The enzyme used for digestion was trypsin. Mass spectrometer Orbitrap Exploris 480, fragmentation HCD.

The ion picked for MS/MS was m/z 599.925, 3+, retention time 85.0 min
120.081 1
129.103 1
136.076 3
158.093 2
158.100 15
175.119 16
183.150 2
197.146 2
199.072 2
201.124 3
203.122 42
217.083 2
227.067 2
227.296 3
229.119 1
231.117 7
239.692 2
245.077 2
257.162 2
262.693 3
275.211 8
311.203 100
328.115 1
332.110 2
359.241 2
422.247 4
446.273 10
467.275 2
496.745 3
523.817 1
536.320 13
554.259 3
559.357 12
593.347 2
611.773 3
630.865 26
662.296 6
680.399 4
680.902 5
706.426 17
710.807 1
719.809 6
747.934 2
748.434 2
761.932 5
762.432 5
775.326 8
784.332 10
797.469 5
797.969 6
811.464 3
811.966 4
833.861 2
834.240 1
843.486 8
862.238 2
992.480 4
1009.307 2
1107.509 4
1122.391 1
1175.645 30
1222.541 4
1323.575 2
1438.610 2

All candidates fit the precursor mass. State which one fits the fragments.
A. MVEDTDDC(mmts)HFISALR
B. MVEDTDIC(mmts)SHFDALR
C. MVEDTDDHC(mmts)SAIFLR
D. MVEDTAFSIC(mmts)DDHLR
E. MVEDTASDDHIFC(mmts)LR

A = MVEDTDDC(mmts)HFISALR. The counts of b and y ions that match are 20 for A, 13 for B, 15 for C, 10 for D and 10 for E.

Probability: 0.99
Marked peaks: {"175.119": "y1", "359.241": "y3", "446.273": "y4", "559.357": "y5", "706.426": "y6", "843.486": "y7", "422.247": "y7^2", "992.480": "y8", "496.745": "y8^2", "1107.509": "y9", "554.259": "y9^2", "1222.541": "y10", "611.773": "y10^2", "1323.575": "y11", "662.296": "y11^2", "1438.610": "y12", "719.809": "y12^2", "784.332": "y13^2", "833.861": "y14^2", "231.117": "b2", "158.093": "y1-NH3", "710.807": "y12-H2O^2", "775.326": "y13-H2O^2", "203.122": "a2", "332.110": "DTD internal", "120.081": "imm(F)"}